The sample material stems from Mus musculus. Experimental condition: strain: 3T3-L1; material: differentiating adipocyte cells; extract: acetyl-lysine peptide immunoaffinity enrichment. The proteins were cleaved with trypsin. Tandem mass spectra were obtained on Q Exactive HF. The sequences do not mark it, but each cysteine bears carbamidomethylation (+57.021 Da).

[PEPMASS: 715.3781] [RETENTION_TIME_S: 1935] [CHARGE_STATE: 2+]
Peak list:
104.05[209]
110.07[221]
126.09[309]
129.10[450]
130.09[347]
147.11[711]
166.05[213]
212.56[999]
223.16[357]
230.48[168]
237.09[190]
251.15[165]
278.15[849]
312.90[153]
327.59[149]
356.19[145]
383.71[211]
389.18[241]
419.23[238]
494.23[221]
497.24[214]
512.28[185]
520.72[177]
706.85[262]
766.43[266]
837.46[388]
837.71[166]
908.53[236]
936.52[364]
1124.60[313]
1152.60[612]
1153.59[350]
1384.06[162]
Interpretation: RPQDK(ac)VAVSEMK, firm
Modifications: acetylation on K5
Formula: C60H104N18O20S
Error: +1.5 ppm
Explained intensity: 65%
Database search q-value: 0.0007
Species: Mus musculus
Measured neutral mass: 1428.742 Da
Residues the ladder does not order: R1-D4, K5-V6
Ions assigned:
104.05	Imm-M
126.09	Imm-K(ac)-17
129.10	y1-18
130.09	y1-17
147.11	y1
278.15	y2
383.71	b6^2+
389.18	y3-18
419.23	b7^2+
494.23	y4
497.24	b4
512.28	b9^2+
706.85	prec-17^2+
766.43	b6
837.46	b7
908.53	a8
936.52	b8
1124.60	a10
1152.60	b10